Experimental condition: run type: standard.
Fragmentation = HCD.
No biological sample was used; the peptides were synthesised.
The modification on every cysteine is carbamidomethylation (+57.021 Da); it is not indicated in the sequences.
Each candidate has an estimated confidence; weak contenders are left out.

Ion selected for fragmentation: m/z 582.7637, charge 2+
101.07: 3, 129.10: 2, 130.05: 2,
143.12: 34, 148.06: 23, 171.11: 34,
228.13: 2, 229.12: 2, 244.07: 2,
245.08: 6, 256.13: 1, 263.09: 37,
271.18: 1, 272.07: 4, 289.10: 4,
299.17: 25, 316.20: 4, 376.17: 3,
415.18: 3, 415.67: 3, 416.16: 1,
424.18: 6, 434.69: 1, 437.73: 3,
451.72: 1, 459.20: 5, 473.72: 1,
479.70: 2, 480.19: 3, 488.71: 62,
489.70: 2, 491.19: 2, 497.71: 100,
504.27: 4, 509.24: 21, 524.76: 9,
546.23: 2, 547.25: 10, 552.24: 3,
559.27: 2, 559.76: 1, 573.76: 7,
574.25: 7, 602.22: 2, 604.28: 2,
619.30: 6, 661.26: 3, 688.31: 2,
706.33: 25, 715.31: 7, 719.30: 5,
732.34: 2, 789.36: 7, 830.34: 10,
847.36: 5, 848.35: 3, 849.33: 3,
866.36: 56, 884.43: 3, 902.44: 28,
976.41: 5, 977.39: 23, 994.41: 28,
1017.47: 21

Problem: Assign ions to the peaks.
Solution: {"y1 +E": 148.06, "y2 +D": 263.09, "y3 +L": 376.17, "y4 +K": 504.27, "y5 +D": 619.30, "y6 +S": 706.33, "y7 +C": 866.36, "y8 +Q": 994.41, "y8^2": 497.71, "y9^2 +V": 547.25, "b2 +AV": 171.11, "b3 +Q": 299.17, "b4 +C": 459.20, "b5 +S": 546.23, "b6 +D": 661.26, "b7 +K": 789.36, "b8 +L": 902.44, "b8^2": 451.72, "b9 +D": 1017.47, "b9^2": 509.24, "y1-H2O": 130.05, "y2-H2O": 245.08, "y6-H2O": 688.31, "y7-H2O": 848.35, "y7-NH3": 849.33, "y8-H2O": 976.41, "y8-NH3": 977.39, "y8-H2O^2": 488.71, "b8-H2O": 884.43, "a2": 143.12, "a3": 271.18, "precursor-H2O^2": 573.76, "precursor-NH3^2": 574.25, "internal-VQ": 228.13, "internal-LD": 229.12, "internal-QC": 289.10, "internal-CSDK": 491.19, "imm. Q": 101.07}

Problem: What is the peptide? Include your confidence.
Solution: AVQCSDKLDE
Match confidence: confident, 99%

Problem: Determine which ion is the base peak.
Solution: m/z 497.71 corresponds to y8^2, i.e. the last 8 residues (QCSDKLDE), charge 2+.

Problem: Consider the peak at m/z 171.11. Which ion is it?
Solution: Assignment for m/z 171.11: b2, i.e. the first 2 residues (AV), charge 1+.